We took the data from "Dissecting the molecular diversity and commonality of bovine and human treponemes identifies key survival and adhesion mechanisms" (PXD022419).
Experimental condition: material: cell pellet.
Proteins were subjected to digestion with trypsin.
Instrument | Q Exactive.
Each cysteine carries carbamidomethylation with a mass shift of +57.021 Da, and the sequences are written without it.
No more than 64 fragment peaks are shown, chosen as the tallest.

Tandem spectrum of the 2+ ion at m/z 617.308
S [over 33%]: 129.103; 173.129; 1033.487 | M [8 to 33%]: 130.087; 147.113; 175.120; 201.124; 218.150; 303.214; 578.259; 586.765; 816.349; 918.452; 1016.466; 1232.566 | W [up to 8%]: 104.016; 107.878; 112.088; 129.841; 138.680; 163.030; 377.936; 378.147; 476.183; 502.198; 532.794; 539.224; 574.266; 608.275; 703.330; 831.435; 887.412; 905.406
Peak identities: 147.113 y1 +K, 218.150 y2 +A, 831.435 y8, 918.452 y9 +S, 1033.487 y10 +D, 201.124 b2 +SL, 887.412 b9, 1016.466 b10 +E, 129.103 y1-H2O, 130.087 y1-NH3, 173.129 a2, 112.088 immonium R-NH3
First choice: SLDSAGRAEEAK 0.99
Molecular formula: C49H84N16O21
Explained intensity: 65%
Cleavages seen: 6 of 11
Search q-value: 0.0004
Protein match: Tetratricopeptide repeat protein (HMPREF9195_02373, A0AA87NKK0)
Location: 45-56
Residues the ladder does not order: S1-L2, A5-E9